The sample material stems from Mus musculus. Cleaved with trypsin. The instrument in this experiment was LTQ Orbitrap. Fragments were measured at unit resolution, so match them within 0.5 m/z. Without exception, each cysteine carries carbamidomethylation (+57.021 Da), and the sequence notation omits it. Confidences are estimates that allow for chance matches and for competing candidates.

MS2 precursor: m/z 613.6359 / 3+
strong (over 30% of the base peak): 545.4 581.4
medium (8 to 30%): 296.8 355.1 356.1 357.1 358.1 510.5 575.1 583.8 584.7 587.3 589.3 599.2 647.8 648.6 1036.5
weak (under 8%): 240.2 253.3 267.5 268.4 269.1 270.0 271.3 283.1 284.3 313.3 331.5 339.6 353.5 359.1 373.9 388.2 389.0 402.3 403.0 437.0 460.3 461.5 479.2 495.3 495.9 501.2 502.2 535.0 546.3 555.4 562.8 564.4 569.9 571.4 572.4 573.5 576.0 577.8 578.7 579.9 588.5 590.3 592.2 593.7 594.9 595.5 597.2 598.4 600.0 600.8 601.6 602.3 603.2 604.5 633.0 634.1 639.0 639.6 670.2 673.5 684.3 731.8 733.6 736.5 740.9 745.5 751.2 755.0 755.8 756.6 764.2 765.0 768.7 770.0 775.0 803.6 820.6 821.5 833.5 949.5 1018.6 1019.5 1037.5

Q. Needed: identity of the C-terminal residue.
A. Arginine [R].

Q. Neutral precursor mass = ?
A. From (m/z − 1.00728) × 3 we get 1837.886 Da.

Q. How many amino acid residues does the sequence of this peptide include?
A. Length: 15 residues.

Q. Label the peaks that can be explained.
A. {"296.8": "b5-H3PO4++", "313.3": "b2", "353.5": "b6-H3PO4++", "357.1": "b9-H3PO4+++", "461.5": "b8-H3PO4++", "510.5": "b8++", "535.0": "b9-H3PO4++", "545.4": "y5", "546.3": "y5 isotope", "575.1": "b9-H2O++ or y10++", "581.4": "p-H3PO4+++", "583.8": "b9++", "599.2": "b10-H3PO4++", "647.8": "b10++ or b11-H3PO4++", "820.6": "y7", "821.5": "y7 isotope", "1036.5": "y9", "1037.5": "y9 isotope"}

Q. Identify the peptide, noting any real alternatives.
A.
* RRPS(+79.97)LLSEFQPGSER [99%]

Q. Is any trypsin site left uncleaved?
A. 1, on the C-terminal side of R1.

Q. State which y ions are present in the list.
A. y5, y7 and y9.

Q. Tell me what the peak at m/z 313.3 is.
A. m/z 313.3, ion b2, the first 2 residues (RR), charge 1+.

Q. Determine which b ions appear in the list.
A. b2, b8 and b9.